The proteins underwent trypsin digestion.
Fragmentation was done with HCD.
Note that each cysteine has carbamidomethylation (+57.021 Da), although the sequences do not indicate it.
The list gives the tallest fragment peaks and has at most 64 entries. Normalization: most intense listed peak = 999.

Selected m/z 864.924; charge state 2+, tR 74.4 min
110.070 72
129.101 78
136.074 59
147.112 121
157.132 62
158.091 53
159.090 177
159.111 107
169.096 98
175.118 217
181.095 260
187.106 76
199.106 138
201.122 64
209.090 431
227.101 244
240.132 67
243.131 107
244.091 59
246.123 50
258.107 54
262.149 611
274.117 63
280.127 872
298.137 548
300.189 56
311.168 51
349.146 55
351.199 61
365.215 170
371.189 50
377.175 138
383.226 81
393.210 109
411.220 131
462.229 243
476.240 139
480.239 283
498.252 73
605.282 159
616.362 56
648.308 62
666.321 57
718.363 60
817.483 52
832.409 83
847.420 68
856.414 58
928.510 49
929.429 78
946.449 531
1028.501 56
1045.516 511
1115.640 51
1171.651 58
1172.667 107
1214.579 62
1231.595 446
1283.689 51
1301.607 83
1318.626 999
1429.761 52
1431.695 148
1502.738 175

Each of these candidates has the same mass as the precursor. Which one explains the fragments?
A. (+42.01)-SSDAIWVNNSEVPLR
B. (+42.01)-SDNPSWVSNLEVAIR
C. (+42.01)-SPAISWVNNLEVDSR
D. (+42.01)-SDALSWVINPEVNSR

C

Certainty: 90%
Peak annotations: 158.091 (y1-NH3), 159.090 (immonium W), 169.096 (internal PA), 175.118 (y1), 199.106 (a2), 201.122 (internal IS), 209.090 (b2-H2O), 227.101 (b2), 243.131 (internal LE), 246.123 (internal SW-CO), 262.149 (y2), 274.117 (internal SW), 280.127 (b3-H2O), 298.137 (b3), 377.175 (y3), 383.226 (a4), 393.210 (b4-H2O), 411.220 (b4), 476.240 (y4), 480.239 (b5-H2O), 498.252 (b5), 605.282 (y5), 666.321 (b6-H2O), 718.363 (y6), 832.409 (y7), 856.414 (precursor-NH3^2), 929.429 (y8-NH3), 946.449 (y8), 1045.516 (y9), 1214.579 (y10-NH3), 1231.595 (y10), 1301.607 (y11-NH3), 1318.626 (y11), 1502.738 (y13)